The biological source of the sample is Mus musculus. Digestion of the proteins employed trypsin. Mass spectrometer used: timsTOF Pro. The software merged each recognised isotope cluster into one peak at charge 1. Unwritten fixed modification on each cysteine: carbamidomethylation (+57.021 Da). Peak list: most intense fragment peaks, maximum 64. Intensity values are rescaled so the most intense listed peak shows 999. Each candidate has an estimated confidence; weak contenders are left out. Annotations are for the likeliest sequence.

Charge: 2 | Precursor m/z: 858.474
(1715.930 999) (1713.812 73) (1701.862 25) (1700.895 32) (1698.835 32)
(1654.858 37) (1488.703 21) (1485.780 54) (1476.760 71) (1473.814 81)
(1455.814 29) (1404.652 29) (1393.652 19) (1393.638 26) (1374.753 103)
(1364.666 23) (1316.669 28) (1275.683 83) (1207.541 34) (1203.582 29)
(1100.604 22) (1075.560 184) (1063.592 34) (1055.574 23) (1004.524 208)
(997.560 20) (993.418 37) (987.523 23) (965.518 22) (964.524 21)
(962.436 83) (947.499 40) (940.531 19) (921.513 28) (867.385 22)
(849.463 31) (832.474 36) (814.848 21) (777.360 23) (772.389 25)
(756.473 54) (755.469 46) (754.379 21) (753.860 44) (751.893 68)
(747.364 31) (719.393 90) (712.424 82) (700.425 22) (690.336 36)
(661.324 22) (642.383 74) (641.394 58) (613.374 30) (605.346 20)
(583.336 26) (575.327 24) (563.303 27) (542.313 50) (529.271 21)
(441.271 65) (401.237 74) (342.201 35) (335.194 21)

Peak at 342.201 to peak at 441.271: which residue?
Spacing 99.070 -> valine (V), residue mass 99.068.

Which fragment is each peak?
335.194 (y3) | 563.303 (y5) | 719.393 (y7) | 832.474 (y8) | 947.499 (y9) | 1004.524 (y10) | 1075.560 (y11) | 1275.683 (y12) | 1374.753 (y13) | 1473.814 (y14) | 342.201 (b3) | 441.271 (b4) | 641.394 (b5) | 712.424 (b6) | 997.560 (b9) | 529.271 (y11-H2O++) | 1455.814 (y14-H2O) | 849.463 (prec-H2O++)

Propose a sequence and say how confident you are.
IEVVK(lac)AGDLGVDLTSK (prob. 90%)

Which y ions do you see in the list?
y3, y5, y7, y8, y9, y10, y11, y12, y13 and y14.